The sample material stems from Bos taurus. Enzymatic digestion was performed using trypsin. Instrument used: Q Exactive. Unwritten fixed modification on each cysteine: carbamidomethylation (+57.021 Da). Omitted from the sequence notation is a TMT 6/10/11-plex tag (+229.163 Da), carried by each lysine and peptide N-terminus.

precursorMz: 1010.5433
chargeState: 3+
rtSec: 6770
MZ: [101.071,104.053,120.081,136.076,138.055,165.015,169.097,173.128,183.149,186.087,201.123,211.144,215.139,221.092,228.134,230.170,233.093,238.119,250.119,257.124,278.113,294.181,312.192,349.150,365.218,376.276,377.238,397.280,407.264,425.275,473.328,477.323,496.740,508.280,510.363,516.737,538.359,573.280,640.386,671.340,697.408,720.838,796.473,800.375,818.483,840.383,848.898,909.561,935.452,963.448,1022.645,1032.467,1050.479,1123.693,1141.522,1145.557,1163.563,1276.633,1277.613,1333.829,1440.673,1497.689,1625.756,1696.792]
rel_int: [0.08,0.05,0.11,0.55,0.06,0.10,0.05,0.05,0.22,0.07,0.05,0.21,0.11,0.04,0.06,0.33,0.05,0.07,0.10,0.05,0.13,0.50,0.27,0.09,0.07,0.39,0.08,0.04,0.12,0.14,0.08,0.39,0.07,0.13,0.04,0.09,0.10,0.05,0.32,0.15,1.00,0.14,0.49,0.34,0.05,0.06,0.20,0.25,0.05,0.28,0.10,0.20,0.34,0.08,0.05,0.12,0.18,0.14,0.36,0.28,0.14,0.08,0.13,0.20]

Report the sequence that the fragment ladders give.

Converting the precursor at m/z 1010.5433 (3+) to neutral mass gives 3028.608 Da.

y ions in order from the C-terminus, measured from water plus a proton (19.018):
y1 376.276: +357.258 = K(+229.16)
y2 477.323: +101.047 = T
y3 640.386: +163.063 = Y
y4 697.408: +57.022 = G
y5 796.473: +99.065 = V
y6 909.561: +113.088 = L/I
y7 1022.645: +113.084 = L/I
y8 1123.693: +101.048 = T
y10 1333.829: +210.136 = tentatively L/I + P, order unknown
Between the last y ion and the whole peptide (MH+): 1695.79 = a gap (residues unknown)

From a start of one proton (1.007), the b ions read from the N-terminal end:
b1 377.238: +376.231 = F with the terminal +229.16
b2 508.280: +131.042 = M
b3 671.340: +163.060 = Y
b5 963.448: +292.108 = tentatively E + Y, order unknown
b6 1050.479: +87.031 = S
b7 1163.563: +113.084 = L/I
b8 1277.613: +114.050 = N
b9 1440.673: +163.060 = Y
b10 1497.689: +57.016 = G
b11 1625.756: +128.067 = Q
b12 1696.792: +71.036 = A

That gives FMY[292.108 Da]SLNYGQA[210.136 Da]TLLVGYTK; these steps do not settle the rest. L = Leu or Ile.

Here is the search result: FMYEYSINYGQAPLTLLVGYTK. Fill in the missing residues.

Gap 292.108 -> EY (292.106)
Gap 210.136 -> PL (210.137)
Its calculated mass is 3028.603 Da, and the precursor gives 3028.608.

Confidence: secure, 99%
Fragment assignments:
mz,ion
101.071,imm Q
104.053,imm M
120.081,imm F
136.076,imm Y
169.097,internal-AP
173.128,internal-SI-CO
183.149,internal-PL-CO
186.087,internal-GQ
201.123,internal-SI
211.144,internal-PL
215.139,internal-LT
221.092,internal-YG
228.134,internal-IN
230.170,cleaved tag
250.119,internal-NY-CO
257.124,internal-GQA
278.113,internal-NY
294.181,internal-PLT-H2O
312.192,internal-PLT
349.150,internal-YGQ
376.276,y1
377.238,b1
425.275,internal-PLTL
477.323,y2
508.280,b2
538.359,internal-PLTLL
640.386,y3
671.340,b3
697.408,y4
796.473,y5
909.561,y6
935.452,a5
963.448,b5
1022.645,y7
1032.467,b6-H2O
1050.479,b6
1123.693,y8
1145.557,b7-H2O
1163.563,b7
1277.613,b8
1333.829,y10
1440.673,b9
1497.689,b10
1625.756,b11
1696.792,b12